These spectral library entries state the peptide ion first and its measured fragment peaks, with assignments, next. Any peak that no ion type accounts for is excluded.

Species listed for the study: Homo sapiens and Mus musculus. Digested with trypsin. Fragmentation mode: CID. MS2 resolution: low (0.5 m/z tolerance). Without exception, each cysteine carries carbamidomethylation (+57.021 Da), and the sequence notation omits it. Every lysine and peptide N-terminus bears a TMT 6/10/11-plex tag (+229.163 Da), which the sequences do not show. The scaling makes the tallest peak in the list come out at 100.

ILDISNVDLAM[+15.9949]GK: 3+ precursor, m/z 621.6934
290.64 14 y3++
326.29 12 y4++
376.33 13 y1+
377.24 2 y1+ M+1
382.85 7 y5++
416.34 3 y2-NH3+
433.24 97 y2+
434.53 12 b6-H2O++
440.42 11 y6++
456.51 4 b2+
489.98 4 y7++
492.92 34 b7++
546.98 3 y8++
550.34 36 b8++
571.42 6 b3+
580.41 100 y3+
606.93 51 b9++
633.71 15 b10-H2O++
642.44 94 b10++
651.43 47 y4+
652.33 5 y4+ M+1
684.48 23 b4+
685.46 4 b4+ M+1
716.10 48 b11++
744.41 14 b12++
764.47 3 y5+
879.54 10 y6+
885.49 20 b6+
886.58 3 b6+ M+1
984.67 18 b7+
1099.73 27 b8+
1283.69 7 b10+
Match probability: 99%